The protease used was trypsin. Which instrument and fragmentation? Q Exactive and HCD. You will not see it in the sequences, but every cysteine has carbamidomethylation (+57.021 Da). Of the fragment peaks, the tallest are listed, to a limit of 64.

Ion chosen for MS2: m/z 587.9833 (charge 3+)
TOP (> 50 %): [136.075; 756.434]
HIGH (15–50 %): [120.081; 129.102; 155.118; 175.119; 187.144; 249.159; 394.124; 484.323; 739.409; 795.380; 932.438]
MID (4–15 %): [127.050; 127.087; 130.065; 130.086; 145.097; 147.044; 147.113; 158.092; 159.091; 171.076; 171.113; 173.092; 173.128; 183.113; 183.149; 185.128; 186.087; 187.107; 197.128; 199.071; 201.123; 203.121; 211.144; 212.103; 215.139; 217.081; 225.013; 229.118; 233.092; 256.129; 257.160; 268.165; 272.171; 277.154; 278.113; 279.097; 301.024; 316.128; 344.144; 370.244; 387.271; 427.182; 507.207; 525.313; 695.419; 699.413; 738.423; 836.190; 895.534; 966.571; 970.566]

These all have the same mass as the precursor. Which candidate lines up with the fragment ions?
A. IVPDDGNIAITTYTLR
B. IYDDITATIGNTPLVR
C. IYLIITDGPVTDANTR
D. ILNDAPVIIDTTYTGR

(B)
A count of matched b and y ions gives 1 for A, 8 for B, 2 for C and 1 for D.

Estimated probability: 99%
What each peak is: 175.119: y1, 387.271: y3, 484.323: y4, 699.413: y6, 756.434: y7, 970.566: y9, 277.154: b2, 507.207: b4, 158.092: y1-17, 257.160: y2-17, 370.244: y3-17, 738.423: y7-18, 739.409: y7-17, 249.159: a2, 145.097: internal TA-28, 171.113: internal IG, 173.092: internal TA, 183.149: internal PL-28, 187.144: internal IT-28, 197.128: internal IT-18, 201.123: internal DI-28, 211.144: internal PL, 215.139: internal IT, 229.118: internal DI, 279.097: internal YD, 344.144: internal DDI, 394.124: internal YDD, 136.075: immonium Y